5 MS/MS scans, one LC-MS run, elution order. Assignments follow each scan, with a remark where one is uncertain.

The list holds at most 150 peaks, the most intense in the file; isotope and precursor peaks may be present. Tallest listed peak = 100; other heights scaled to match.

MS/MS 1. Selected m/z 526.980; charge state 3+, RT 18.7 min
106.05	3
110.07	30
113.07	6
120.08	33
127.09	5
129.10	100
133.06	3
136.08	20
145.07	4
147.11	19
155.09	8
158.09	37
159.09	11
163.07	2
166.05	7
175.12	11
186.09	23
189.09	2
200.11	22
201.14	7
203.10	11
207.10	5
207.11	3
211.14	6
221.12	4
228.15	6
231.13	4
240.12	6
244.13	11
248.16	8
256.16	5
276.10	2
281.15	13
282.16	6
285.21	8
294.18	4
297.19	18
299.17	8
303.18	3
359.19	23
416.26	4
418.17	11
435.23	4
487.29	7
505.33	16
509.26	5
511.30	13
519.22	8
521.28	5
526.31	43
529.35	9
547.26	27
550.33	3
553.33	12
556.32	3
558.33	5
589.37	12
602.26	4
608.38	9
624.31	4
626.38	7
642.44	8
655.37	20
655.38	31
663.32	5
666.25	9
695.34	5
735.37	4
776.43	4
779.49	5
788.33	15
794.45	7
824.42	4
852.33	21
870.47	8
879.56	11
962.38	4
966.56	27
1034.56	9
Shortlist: {"NAISVKPTLPAKPVGS": "99%"}
Assigned peaks: 106.05 = y1, 163.07 = y2, 359.19 = y4, 487.29 = y5, 558.33 = y6, 655.37 = y7, 966.56 = y10, 299.17 = b3, 511.30 = b10(2+), 244.13 = y3-H2O, 794.45 = b8-NH3, 158.09 = a2

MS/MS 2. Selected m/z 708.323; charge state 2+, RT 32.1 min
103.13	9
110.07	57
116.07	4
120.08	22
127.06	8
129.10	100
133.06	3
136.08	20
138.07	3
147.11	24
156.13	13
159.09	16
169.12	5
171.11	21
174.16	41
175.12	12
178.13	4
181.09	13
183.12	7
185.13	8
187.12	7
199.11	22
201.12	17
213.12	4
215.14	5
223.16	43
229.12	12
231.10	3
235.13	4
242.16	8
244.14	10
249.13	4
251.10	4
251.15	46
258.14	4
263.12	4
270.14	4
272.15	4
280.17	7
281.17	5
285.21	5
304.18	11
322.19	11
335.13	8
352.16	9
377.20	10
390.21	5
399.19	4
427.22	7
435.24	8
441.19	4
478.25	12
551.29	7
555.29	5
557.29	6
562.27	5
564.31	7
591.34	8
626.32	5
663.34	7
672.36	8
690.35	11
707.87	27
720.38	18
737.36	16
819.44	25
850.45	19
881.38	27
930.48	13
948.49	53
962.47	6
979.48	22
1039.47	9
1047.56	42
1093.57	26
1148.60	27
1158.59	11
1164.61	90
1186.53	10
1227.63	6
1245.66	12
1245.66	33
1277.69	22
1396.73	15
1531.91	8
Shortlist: {"VEFGTPYEDAMR picked at isotope +1": "35%"}
Assigned peaks: 175.12 = y1, 377.20 = y3, 881.38 = y7, 441.19 = y7(2+), 1039.47 = y9, 1186.53 = y10, 229.12 = b2, 201.12 = a2, 120.08 = immonium F, 136.08 = immonium Y

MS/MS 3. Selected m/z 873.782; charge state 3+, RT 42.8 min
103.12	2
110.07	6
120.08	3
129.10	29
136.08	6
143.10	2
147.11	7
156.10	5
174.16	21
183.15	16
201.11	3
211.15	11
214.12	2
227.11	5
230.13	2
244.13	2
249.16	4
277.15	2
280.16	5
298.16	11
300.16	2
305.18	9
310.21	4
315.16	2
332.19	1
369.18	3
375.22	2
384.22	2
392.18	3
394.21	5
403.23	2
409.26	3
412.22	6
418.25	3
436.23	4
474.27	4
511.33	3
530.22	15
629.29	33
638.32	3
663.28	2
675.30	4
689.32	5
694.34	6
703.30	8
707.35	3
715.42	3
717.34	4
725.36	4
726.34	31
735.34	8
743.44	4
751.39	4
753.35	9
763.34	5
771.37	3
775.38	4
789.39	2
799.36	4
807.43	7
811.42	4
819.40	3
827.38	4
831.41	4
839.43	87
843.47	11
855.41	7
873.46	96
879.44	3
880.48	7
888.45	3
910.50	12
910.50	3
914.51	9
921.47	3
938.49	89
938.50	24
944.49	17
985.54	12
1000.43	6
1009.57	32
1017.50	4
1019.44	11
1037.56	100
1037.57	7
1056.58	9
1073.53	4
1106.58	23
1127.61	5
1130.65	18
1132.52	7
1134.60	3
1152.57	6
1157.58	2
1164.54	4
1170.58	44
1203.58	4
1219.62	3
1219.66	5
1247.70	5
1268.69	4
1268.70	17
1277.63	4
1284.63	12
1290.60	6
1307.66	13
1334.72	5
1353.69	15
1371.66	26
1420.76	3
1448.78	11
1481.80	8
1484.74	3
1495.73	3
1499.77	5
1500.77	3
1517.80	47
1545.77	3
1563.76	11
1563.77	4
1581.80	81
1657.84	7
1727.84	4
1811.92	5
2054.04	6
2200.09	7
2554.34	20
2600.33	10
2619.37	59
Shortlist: {"REEDVPLVVPISNPEHLEM(ox)IGTK picked at isotope +1": "90%"}
Assigned peaks: 147.11 = y1, 305.18 = y3, 694.34 = y6, 807.43 = y7, 944.49 = y8, 1073.53 = y9, 1170.58 = y10, 1284.63 = y11, 1371.66 = y12, 1484.74 = y13, 1581.80 = y14, 530.22 = b4, 629.29 = b5, 726.34 = b6, 839.43 = b7, 938.49 = b8, 1037.56 = b9, 1247.70 = b11, 1334.72 = b12, 1448.78 = b13, 1811.92 = b16, 2054.04 = b18, 1157.58 = b20(2+), 129.10 = y1-H2O, 880.48 = y8-CH4SO, 1106.58 = y10-CH4SO, 1152.57 = y10-H2O, 1307.66 = y12-CH4SO, 1517.80 = y14-CH4SO, 1563.77 = y14-H2O, 938.50 = y17-NH3(2+), 921.47 = b8-NH3, 1657.84 = b15-NH3, 910.50 = a8, 1009.57 = a9, 183.15 = int. PL-CO, 211.15 = int. PL, 310.21 = int. VPL, 412.22 = int. PISN, 638.32 = int. PISNPE, 110.07 = immonium H

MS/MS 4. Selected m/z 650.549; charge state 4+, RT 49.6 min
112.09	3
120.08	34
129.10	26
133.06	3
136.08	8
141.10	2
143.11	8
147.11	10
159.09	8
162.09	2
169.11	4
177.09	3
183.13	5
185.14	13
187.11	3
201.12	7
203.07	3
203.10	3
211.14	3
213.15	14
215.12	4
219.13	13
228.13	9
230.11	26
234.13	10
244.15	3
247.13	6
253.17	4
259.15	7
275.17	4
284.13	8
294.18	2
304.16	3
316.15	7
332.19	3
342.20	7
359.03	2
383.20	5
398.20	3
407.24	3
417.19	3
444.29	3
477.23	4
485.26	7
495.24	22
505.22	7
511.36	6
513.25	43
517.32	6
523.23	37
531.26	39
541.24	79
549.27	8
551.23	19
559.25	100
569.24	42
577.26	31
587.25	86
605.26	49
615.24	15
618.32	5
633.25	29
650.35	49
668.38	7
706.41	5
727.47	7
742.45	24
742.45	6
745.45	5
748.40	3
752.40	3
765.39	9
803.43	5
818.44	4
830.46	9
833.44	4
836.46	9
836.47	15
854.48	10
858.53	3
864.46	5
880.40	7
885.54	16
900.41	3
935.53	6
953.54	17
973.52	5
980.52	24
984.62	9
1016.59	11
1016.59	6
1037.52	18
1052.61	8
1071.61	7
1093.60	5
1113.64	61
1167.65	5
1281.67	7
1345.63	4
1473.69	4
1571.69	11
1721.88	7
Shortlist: {"AVFHFYDFPENDDHVFEVTNR picked at isotope +1": "50%"}
Assigned peaks: 618.32 = y5, 765.39 = y6, 864.46 = y7, 1345.63 = y11, 1571.69 = y13, 383.20 = b6(2+), 880.40 = b7, 505.22 = b8-H2O(2+), 112.09 = immonium R-NH3, 120.08 = immonium F, 136.08 = immonium Y

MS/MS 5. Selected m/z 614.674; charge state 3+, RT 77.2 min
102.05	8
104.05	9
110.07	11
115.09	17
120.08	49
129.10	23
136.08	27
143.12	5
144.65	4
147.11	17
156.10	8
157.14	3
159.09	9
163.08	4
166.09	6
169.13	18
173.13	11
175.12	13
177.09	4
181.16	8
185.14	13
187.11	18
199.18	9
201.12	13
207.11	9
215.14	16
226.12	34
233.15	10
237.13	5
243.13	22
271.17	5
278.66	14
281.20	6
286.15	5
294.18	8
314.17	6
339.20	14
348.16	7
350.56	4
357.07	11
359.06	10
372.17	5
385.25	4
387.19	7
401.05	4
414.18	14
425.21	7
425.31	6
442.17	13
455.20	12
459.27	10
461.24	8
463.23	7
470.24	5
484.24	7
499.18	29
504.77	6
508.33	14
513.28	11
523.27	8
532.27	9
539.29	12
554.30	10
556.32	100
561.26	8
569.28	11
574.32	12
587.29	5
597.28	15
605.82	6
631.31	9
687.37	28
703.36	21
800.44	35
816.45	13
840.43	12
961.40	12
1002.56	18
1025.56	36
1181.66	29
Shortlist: {"IEIEAFIPQLMPGVQR picked at isotope +1": "99%"}
Assigned peaks: 175.12 = y1, 459.27 = y4, 556.32 = y5, 278.66 = y5(2+), 687.37 = y6, 800.44 = y7, 1025.56 = y9, 513.28 = y9(2+), 243.13 = b2, 703.36 = b6, 816.45 = b7, 539.29 = y5-NH3, 504.77 = y9-NH3(2+), 215.14 = a2, 314.17 = int. IEA, 339.20 = int. IPQ, 372.17 = int. EIE, 461.24 = int. IEAF, 102.05 = immonium E, 104.05 = immonium M, 120.08 = immonium F

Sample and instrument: Protease: trypsin.